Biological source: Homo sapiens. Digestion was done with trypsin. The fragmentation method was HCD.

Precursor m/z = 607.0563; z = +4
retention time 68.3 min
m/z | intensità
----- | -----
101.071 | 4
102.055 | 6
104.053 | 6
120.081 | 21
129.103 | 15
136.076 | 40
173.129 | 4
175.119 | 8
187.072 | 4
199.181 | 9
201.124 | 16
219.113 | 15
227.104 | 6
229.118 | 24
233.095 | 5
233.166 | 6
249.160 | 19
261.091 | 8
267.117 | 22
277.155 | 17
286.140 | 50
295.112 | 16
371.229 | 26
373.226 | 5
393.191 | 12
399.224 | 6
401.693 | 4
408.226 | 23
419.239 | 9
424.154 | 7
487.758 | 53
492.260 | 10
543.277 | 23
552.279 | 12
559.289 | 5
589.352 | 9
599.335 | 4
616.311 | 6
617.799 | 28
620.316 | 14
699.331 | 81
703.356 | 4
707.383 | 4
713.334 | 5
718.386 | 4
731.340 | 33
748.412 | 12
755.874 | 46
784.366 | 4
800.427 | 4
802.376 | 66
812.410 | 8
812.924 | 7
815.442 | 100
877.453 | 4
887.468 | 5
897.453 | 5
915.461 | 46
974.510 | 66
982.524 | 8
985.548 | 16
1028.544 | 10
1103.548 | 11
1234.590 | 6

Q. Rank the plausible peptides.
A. KMIDAGDALIYMEPEKQVMSR
Estimated probability: 99%

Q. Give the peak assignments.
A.
  101.071 immonium Q
  102.055 immonium E
  104.053 immonium M
  136.076 immonium Y
  175.119 y1+
  187.072 internal DA
  201.124 internal ID-CO
  227.104 internal EP
  229.118 internal ID
  233.095 internal ME-CO
  249.160 internal IY-CO
  261.091 internal ME
  267.117 internal YM-CO
  277.155 internal IY
  295.112 internal YM
  373.226 b3+
  393.191 y3+
  401.693 b8++
  424.154 internal YME
  487.758 y8++
  492.260 y4+
  543.277 y9-H2O++
  552.279 y9++
  559.289 b5+
  616.311 b6+
  617.799 y10++
  620.316 y5+
  699.331 y11++
  713.334 b7-H2O+
  731.340 b7+
  748.412 y6+
  755.874 y12++
  784.366 b8-H2O+
  802.376 b8+
  812.410 y13++
  877.453 y7+
  887.468 a9+
  897.453 b9-H2O+
  915.461 b9+
  974.510 y8+
  1028.544 b10+
  1103.548 y9+
  1234.590 y10+